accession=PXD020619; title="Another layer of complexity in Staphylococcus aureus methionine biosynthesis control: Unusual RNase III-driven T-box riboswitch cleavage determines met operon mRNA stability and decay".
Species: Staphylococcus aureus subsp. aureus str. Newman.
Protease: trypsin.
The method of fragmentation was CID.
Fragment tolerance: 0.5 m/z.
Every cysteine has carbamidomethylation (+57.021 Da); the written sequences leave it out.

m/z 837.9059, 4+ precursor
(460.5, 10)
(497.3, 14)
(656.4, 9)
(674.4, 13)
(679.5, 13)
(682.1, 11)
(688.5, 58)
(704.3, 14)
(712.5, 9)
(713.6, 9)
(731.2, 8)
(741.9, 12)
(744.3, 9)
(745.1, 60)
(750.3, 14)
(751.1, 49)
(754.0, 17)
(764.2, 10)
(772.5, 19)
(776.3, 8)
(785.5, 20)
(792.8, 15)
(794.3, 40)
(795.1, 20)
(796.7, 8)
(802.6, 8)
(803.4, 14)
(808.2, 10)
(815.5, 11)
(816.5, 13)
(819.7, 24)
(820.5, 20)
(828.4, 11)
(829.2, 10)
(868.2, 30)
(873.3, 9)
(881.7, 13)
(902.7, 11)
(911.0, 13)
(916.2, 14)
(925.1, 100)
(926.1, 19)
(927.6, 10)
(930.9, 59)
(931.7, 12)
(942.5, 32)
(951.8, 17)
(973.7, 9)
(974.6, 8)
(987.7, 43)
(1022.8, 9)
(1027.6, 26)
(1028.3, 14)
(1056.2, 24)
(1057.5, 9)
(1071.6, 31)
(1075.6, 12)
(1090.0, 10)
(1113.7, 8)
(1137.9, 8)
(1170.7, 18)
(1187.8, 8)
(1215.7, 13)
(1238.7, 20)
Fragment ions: {"772.5": "y7", "942.5": "y9 +GI", "1071.6": "y10 +E", "1170.7": "y11 +V", "751.1": "y14++ +PPK[Label:13C(6)15N(2)]", "808.2": "y15++ +N", "881.7": "y16++ +F", "930.9": "y17++ +V", "987.7": "y18++ +L", "1056.2": "y19++ +H", "1137.9": "y20++ +Y", "656.4": "b5", "816.5": "b6 +C", "1075.6": "b9 +GTT", "688.5": "b11++ +YH", "745.1": "b12++ +L", "794.3": "b13++ +V", "868.2": "b14++ +F", "925.1": "b15++ +N", "973.7": "b16++ +P", "916.2": "b15-H2O++", "1238.7": "b10 or y22++"}
Proposed peptides:
#1 R[Label:13C(6)15N(4)]ICESCGTTYHLVFNPPK[Label:13C(6)15N(2)]VEGICDIDGGK[Label:13C(6)15N(2)] 0.99
Modified residues: a heavy SILAC label on R1, a heavy SILAC label on K18 and a heavy SILAC label on K29 | Calculated mass: 3347.5947 Da | Precursor error: -0.1 ppm | Explained intensity: 56% | Bond coverage: 14 of 28 | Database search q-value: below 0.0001 | Taxon: Staphylococcus aureus | Observed mass: 3347.594 Da